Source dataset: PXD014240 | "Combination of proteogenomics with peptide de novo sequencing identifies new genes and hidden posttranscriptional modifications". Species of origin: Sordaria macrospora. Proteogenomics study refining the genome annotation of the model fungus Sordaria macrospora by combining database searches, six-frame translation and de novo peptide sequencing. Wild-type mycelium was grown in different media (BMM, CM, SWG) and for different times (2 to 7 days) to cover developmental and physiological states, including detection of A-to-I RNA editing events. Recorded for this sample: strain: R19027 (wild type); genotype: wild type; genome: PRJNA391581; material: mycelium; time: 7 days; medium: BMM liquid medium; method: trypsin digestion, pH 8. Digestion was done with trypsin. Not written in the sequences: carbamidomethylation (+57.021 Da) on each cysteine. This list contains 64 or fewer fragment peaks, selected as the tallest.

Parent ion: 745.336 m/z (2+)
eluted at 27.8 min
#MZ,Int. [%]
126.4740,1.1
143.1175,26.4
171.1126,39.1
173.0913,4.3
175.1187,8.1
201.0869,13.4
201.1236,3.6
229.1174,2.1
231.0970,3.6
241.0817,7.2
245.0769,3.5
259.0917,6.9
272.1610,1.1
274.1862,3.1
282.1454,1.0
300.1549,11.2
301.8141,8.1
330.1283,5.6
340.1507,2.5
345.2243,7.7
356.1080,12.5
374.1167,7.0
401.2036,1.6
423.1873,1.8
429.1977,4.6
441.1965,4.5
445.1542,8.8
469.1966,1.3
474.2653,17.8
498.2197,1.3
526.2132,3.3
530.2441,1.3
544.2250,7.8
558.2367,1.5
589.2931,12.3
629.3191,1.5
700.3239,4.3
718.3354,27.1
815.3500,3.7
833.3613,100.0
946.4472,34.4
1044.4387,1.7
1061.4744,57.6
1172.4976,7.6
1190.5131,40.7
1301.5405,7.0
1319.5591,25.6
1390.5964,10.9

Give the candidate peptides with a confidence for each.
VAEEDIDEDEAVR
Estimated confidence: almost certain, 99%
Competing matches: none

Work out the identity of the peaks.
y7 (833.3613) | y9 (1061.4744) | y10 (1190.5131) | b2 (171.1126) | y8 (946.4472) | y6 (718.3354) | a2 (143.1175) | y11 (1319.5591) | y4 (474.2653) | int(AE) (201.0869) | int(EED-H2O) (356.1080) | y5 (589.2931) | b3 (300.1549) | y12 (1390.5964) | int(AEED) (445.1542) | y1 (175.1187) | b5 (544.2250) | y3 (345.2243) | y10-H2O (1172.4976) | int(EE-H2O) (241.0817) | y11-H2O (1301.5405) | int(EED) (374.1167) | int(EE) (259.0917) | int(AEE) (330.1283) | b4 (429.1977) | y6-H2O (700.3239) | int(AE-CO) (173.0913) | y7-H2O (815.3500) | int(DI-CO) (201.1236) | int(EE-CO) (231.0970) | int(ED) (245.0769) | b5-H2O (526.2132) | y2 (274.1862) | int(DI) (229.1174) | y9-NH3 (1044.4387) | a4 (401.2036) | a3 (272.1610) | b3-H2O (282.1454)

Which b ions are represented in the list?
b2, b3, b4 and b5.